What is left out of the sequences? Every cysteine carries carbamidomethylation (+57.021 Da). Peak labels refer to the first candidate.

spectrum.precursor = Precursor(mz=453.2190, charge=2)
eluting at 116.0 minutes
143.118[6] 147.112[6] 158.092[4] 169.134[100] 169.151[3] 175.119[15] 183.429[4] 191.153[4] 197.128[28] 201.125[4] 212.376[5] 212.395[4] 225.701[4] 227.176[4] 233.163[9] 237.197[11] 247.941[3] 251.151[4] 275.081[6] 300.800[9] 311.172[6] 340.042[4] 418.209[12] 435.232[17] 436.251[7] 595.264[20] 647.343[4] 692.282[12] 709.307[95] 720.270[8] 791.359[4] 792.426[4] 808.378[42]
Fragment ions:
y1: 175.119
y3: 435.232
y4: 595.264
y5: 709.307
y6: 808.378
b2: 197.128
b3: 311.172
y1-NH3: 158.092
y3-NH3: 418.209
y5-NH3: 692.282
y6-NH3: 791.359
a2: 169.134
int NC: 275.081
Peptide call: PVNCPYR, almost certain, 99%
Formula: C39H60N12O11S; Precursor error: +1.0 ppm; Bond coverage: 5 of 6; Observed mass: 904.423 Da; Residues whose order the peaks leave open: P5-Y6

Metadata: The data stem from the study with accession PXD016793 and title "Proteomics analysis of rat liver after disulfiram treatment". Biological source: Rattus norvegicus. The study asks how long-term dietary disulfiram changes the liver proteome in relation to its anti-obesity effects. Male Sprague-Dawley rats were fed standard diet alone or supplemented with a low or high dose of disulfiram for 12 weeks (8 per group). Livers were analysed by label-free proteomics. Conditions of this sample: strain: Sprague-Dawley; material: liver; treatment: disulfiram; dose: 100 mg/kg body weight; medium: standard diet; time: 12 weeks. Enzymatic digestion was performed using trypsin. For these measurements the instrument was Q Exactive and fragmentation was done by HCD.